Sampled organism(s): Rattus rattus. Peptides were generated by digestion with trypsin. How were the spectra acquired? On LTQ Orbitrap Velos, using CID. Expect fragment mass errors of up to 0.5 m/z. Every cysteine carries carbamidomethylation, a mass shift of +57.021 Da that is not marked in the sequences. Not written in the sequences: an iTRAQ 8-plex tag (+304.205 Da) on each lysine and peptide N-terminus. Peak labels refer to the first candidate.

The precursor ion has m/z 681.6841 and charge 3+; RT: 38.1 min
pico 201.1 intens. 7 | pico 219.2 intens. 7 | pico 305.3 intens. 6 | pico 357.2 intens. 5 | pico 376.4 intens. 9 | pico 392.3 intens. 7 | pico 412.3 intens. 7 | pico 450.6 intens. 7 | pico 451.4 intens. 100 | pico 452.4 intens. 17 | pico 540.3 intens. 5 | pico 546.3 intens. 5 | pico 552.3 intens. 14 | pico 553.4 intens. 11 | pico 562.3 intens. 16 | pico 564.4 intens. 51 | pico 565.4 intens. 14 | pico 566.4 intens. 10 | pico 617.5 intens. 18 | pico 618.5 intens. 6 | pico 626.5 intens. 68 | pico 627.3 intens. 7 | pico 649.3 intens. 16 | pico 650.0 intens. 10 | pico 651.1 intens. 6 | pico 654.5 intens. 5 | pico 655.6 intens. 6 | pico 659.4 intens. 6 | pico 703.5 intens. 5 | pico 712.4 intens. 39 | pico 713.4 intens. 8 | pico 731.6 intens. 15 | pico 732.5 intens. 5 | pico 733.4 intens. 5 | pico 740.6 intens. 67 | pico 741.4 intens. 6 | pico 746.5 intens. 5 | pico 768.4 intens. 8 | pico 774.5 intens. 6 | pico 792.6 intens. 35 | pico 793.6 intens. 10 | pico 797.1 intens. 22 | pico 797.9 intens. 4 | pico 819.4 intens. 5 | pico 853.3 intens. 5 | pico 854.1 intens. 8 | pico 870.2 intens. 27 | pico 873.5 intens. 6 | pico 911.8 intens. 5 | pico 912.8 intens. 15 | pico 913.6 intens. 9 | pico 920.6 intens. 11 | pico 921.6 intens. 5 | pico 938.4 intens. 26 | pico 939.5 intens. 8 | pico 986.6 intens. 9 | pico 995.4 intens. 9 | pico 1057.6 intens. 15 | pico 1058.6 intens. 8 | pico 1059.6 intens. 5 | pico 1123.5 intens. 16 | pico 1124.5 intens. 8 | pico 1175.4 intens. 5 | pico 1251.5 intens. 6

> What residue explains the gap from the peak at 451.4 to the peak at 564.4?
That is a gap of 113.0, so it matches leucine or isoleucine (L/I) (residue mass 113.1).

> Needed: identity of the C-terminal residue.
Lysine, K.

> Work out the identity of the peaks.
b_1 = 392.3, y_1 = 451.4, y_1+i = 452.4, b_2 = 552.3, b_7²⁺ = 562.3, y_2 = 564.4, y_2+i = 565.4, b_8-H2O²⁺ = 617.5, b_8²⁺ = 626.5, b_3 = 712.4, b_3+i = 713.4, b_10-H2O²⁺ = 731.6, b_10²⁺ = 740.6, y_10²⁺ = 746.5, y_4-H2O = 774.5, y_4 = 792.6, y_4+i = 793.6, b_11²⁺ = 797.1, y_5 = 920.6, y_5+i = 921.6, b_5 = 938.4, b_5+i = 939.5, b_6 = 995.4, b_7 = 1123.5, b_7+i = 1124.5, b_8 = 1251.5

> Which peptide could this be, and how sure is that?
{"SCCPEGQQLDIK": 0.99}

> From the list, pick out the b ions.
b1, b2, b3, b5, b6, b7, b8, b10 and b11.